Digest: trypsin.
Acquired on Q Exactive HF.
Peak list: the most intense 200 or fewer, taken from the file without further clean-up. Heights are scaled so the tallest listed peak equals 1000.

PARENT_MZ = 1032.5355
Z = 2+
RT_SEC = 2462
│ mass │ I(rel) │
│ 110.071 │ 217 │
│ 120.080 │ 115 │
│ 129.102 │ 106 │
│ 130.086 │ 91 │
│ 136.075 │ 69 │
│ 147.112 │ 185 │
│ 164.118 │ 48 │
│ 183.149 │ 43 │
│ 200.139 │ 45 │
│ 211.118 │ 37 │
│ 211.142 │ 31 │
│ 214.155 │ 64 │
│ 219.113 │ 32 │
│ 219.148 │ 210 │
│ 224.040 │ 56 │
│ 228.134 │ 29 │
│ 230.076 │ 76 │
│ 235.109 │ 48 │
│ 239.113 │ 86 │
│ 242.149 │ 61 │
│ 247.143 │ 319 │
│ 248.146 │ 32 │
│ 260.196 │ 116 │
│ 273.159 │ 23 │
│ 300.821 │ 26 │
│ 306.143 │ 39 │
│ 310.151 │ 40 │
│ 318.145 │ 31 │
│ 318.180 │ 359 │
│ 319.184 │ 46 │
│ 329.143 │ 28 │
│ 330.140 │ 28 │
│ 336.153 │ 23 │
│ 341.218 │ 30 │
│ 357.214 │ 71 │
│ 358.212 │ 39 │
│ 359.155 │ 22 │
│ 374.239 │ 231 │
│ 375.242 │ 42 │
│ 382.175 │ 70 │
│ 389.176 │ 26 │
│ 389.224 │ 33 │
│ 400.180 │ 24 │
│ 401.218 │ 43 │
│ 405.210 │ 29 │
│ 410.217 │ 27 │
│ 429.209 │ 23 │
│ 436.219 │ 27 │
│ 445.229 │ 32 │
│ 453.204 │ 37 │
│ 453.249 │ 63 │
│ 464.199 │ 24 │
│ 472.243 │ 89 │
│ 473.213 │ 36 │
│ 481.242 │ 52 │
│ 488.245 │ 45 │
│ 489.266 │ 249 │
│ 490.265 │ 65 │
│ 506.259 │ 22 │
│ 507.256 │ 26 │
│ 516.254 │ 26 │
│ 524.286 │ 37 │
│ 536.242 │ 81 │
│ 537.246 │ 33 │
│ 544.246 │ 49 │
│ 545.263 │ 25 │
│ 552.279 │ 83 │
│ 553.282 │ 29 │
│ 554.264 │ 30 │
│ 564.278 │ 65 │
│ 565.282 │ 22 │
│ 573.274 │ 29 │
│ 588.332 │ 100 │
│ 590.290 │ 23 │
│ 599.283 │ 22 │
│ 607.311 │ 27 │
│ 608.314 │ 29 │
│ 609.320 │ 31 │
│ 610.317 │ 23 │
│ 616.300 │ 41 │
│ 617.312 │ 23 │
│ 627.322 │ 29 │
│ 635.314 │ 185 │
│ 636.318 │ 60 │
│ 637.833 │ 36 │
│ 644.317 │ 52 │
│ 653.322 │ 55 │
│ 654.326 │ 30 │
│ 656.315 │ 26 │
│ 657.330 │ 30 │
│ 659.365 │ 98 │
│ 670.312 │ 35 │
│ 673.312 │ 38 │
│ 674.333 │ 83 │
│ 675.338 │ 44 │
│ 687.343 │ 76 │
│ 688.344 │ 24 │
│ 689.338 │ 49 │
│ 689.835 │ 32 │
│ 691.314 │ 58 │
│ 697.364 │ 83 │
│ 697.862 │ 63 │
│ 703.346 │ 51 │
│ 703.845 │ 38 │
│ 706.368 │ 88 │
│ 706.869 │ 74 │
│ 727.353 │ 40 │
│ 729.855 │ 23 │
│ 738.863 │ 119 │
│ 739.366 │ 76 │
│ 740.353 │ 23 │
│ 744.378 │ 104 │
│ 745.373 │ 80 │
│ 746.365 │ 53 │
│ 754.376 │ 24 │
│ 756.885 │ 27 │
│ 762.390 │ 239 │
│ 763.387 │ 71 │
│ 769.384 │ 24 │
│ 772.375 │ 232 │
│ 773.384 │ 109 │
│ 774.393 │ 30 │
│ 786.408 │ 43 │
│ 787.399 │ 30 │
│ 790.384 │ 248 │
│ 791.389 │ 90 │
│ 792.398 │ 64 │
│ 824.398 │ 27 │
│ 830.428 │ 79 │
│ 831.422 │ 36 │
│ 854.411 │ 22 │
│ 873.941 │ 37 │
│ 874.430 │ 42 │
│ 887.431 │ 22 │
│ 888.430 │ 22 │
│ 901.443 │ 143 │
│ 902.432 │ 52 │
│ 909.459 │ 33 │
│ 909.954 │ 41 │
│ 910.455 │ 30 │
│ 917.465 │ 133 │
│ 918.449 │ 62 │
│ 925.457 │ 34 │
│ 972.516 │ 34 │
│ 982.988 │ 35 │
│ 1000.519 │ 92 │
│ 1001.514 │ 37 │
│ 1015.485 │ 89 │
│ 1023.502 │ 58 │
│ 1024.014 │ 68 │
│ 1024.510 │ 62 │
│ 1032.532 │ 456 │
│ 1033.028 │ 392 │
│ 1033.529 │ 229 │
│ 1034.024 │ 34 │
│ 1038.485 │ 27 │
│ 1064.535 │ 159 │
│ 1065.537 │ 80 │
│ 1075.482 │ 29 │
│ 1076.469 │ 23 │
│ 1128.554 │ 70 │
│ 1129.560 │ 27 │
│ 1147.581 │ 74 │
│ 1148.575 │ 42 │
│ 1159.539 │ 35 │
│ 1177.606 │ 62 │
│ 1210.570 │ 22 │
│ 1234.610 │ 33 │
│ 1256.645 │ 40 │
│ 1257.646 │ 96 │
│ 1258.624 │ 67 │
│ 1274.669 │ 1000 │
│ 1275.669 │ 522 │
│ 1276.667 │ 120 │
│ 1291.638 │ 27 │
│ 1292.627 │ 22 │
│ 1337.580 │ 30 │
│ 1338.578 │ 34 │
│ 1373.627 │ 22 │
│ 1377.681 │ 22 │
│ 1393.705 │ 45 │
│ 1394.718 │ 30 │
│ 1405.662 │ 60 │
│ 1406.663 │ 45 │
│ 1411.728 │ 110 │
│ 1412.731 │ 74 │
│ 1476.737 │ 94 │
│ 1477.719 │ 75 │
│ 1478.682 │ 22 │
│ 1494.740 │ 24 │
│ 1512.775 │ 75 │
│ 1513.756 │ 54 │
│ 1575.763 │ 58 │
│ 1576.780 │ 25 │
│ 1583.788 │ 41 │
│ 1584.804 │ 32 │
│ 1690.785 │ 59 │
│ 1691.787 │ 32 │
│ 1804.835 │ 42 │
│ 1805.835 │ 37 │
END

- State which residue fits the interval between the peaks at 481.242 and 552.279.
  The residue matching the gap of 71.037 is alanine (A), residue mass 71.037.

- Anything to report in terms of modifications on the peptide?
  None to report.

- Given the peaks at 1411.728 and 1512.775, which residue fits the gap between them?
  The gap equals 101.047 and corresponds to threonine (T), which has a residue mass of 101.048.

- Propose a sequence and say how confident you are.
  VFAYATHPIFSGNAVDNIK (prob. 99%)

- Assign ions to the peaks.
  Imm-H	110.07
Imm-F	120.08
y1-H2O	129.10
y1-NH3	130.09
Imm-Y	136.08
y1	147.11
int PI-CO	183.15
int NI-CO	200.14
int TH-CO	211.12
int PI	211.14
int FA	219.11
a2	219.15
int NI	228.13
int DN	230.08
int AY	235.11
int TH	239.11
b2	247.14
b2 M+1	248.15
y2	260.20
int AYA	306.14
int ATH	310.15
int YAT-H2O	318.15
b3	318.18
b3 M+1	319.18
int VDN	329.14
int SGNA	330.14
int YAT	336.15
y3-NH3	357.21
int PIF	358.21
y3	374.24
y3 M+1	375.24
int FAY	382.18
int NAVD	400.18
int IFSG	405.21
a4	453.25
y4-NH3	472.24
int YATH	473.21
b4	481.24
y4	489.27
y4 M+1	490.27
a5	524.29
b5	552.28
b5 M+1	553.28
y5	588.33
b6-H2O	635.31
b6-H2O M+1	636.32
y12++	637.83
b6	653.32
b6 M+1	654.33
y6	659.37
y13-H2O++	697.36
y13-H2O++ M+1	697.86
b13++	703.35
b13++ M+1	703.85
y13++	706.37
y13++ M+1	706.87
b14-H2O++	729.86
b14++	738.86
b14++ M+1	739.37
y14++	756.89
a7	762.39
a7 M+1	763.39
b7-H2O	772.38
b7-H2O M+1	773.38
b7-H2O M+2	774.39
b7	790.38
b7 M+1	791.39
b7 M+2	792.40
y8	830.43
y16++	873.94
b8	887.43
b8 M+1	888.43
y17++	909.46
y17++ M+1	909.95
y17++ M+2	910.46
y9	917.47
y18++	982.99
b9	1000.52
b9 M+1	1001.51
prec++	1032.53
prec++ M+1	1033.03
prec++ M+2	1033.53
prec++ M+3	1034.02
y10	1064.54
y10 M+1	1065.54
b10	1147.58
b10 M+1	1148.58
y11	1177.61
b11	1234.61
y12-H2O	1256.65
y12-NH3	1257.65
y12	1274.67
y12 M+1	1275.67
y12 M+2	1276.67
b12	1291.64
y13-H2O	1393.71
y13-H2O M+1	1394.72
y13	1411.73
y13 M+1	1412.73
b14	1476.74
y14	1512.78
b17	1804.84
b17 M+1	1805.84
Apparently also in the isolation window: QIVANTVDFGASDAPLSDDK, 2+, precursor 1032.00. Ions: b2 242.15, b3 341.22, y4 464.20, y6 674.33, y7 745.37, y11 1075.48, y13 1337.58